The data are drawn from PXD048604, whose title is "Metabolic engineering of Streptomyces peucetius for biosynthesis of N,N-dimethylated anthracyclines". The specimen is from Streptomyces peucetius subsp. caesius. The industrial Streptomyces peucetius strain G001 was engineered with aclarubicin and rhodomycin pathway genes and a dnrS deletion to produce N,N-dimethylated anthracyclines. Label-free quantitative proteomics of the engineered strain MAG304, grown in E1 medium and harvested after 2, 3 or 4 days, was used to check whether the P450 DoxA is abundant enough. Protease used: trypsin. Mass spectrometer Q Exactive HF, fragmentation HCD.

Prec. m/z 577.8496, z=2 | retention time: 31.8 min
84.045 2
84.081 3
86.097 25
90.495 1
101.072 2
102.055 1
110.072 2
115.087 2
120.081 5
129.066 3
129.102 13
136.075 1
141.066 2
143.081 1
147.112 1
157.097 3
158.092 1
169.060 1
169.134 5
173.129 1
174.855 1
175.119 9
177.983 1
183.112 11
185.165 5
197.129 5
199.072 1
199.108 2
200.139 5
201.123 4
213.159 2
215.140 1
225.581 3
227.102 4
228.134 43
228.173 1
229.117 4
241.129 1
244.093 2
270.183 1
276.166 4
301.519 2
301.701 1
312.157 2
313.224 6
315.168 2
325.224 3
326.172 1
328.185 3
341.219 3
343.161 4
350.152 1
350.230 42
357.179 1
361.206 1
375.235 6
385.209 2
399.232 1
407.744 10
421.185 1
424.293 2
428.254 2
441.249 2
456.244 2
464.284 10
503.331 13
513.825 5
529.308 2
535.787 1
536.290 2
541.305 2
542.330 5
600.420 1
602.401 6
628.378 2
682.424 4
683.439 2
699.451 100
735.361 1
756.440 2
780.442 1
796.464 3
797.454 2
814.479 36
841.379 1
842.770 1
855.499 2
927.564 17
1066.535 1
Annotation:
| m/z | ion |
|---|---|
| 175.119 | y1+ |
| 276.166 | y2+ |
| 375.235 | y3+ |
| 503.331 | y4+ |
| 602.401 | y5+ |
| 301.701 | y5++ |
| 699.451 | y6+ |
| 350.230 | y6++ |
| 814.479 | y7+ |
| 407.744 | y7++ |
| 927.564 | y8+ |
| 464.284 | y8++ |
| 513.825 | y9++ |
| 542.330 | y10++ |
| 129.066 | b2+ |
| 228.134 | b3+ |
| 341.219 | b4+ |
| 456.244 | b5+ |
| 158.092 | y1-NH3+ |
| 682.424 | y6-NH3+ |
| 796.464 | y7-H2O+ |
| 797.454 | y7-NH3+ |
| 399.232 | y7-NH3++ |
| 101.072 | a2+ |
| 200.139 | a3+ |
| 313.224 | a4+ |
| 428.254 | a5+ |
| 129.102 | internal GV-CO |
| 157.097 | internal GV |
| 169.134 | internal PV-CO |
| 173.129 | internal VT-CO |
| 183.112 | internal VT-H2O |
| 185.165 | internal VI-CO |
| 197.129 | internal PV |
| 201.123 | internal VT |
| 213.159 | internal VI |
| 228.173 | internal VK |
| 229.117 | internal ID |
| 270.183 | internal GVI |
| 312.157 | internal DPV |
| 325.224 | internal PVK |
| 326.172 | internal IDP |
| 328.185 | internal VID |
| 385.209 | internal GVID |
| 424.293 | internal PVKV |
| 84.081 | K-NH3 immonium |
| 86.097 | L/I immonium |
Peptide: AGVIDPVKVTR
Estimated confidence: 99%
Mods: none
Chemical formula: C51H91N15O15
Precursor mass error: +2.4 ppm
Explained intensity: 85%
Backbone bonds with an ion: 10 of 10
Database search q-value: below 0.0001
Protein match: Chaperonin GroEL (groL, A0ABY6IDB0)
Protein positions: 491-501
Precursor neutral mass: 1153.685 Da
Order taken from the database: none